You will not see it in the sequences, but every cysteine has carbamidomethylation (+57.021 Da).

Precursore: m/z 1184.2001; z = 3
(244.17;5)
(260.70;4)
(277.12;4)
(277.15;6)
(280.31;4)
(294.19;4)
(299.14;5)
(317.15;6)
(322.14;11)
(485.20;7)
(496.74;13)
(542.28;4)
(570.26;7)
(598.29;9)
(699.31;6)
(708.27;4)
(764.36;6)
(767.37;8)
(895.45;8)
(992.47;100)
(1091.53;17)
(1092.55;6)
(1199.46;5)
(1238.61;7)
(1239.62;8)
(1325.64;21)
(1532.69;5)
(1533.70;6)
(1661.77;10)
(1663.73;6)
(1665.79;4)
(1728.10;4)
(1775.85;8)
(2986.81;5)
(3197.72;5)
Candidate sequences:
* SAYYLTTICDMSFENNSDISFVPQSQEEFK - highly likely
Mods: only the fixed ones
Calculated monoisotopic mass: 3549.5592 Da
Share of listed intensity explained: 66%
Backbone bonds with an ion: 9 of 29
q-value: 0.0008
Neutral mass: 3549.578 Da
Fragment matches: y2 (294.19), y6 (767.37), y8 (992.47), y8²⁺ (496.74), y9 (1091.53), y10 (1238.61), y11 (1325.64), y26²⁺ (1533.70), b3 (322.14), b4 (485.20), b5 (598.29), y2-NH3 (277.15), b8-H2O (895.45), y10 iso1 (1239.62)

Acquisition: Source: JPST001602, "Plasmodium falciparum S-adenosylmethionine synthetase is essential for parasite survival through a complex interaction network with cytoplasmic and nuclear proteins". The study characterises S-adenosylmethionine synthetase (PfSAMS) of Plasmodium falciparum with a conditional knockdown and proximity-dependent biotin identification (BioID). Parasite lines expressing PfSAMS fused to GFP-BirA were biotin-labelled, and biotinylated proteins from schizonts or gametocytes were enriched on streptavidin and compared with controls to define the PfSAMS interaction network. Experimental condition: organism: Plasmodium falciparum; strain: NF54; extract: streptavidin pull-down of biotinylated proteins; method: nanoLC-MS/MS Orbitrap Exploris 480 DDA positive mode. The proteins had been digested by trypsin. Fragmented using HCD.